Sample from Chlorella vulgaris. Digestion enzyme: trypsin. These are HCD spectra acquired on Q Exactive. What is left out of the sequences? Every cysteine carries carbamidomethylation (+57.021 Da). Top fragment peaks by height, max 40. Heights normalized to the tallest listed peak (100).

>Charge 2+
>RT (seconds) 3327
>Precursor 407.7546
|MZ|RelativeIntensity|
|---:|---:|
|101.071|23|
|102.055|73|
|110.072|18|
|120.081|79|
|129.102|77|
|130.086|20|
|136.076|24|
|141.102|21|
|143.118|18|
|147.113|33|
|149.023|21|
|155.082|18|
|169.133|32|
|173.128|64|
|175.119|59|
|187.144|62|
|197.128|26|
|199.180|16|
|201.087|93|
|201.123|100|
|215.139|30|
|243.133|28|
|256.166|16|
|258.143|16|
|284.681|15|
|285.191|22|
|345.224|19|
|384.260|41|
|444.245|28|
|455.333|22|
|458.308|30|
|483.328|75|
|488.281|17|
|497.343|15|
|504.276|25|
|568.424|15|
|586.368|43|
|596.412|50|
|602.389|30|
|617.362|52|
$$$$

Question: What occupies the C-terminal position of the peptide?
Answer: Residue: alanine (A).

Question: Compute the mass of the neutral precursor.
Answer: Neutral mass: 813.495 Da; formula: (m/z − 1.00728) × 2.

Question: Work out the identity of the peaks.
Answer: 285.191 b3+ +KGV, 384.260 b4+ +V, 483.328 b5+ +V, 596.412 b6+ +L, 201.087 y2-H2O+, 455.333 a5+, 102.055 imm E

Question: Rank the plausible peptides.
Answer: KGVVVLEA
Posterior probability: 95%

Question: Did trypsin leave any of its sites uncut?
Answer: 1 in total, after K1.

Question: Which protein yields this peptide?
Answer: 60S ribosomal protein L31 (D9Q98_007627, A0A9D4TMF0), residues 105 to 112.

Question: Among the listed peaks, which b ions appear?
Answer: b3, b4, b5 and b6.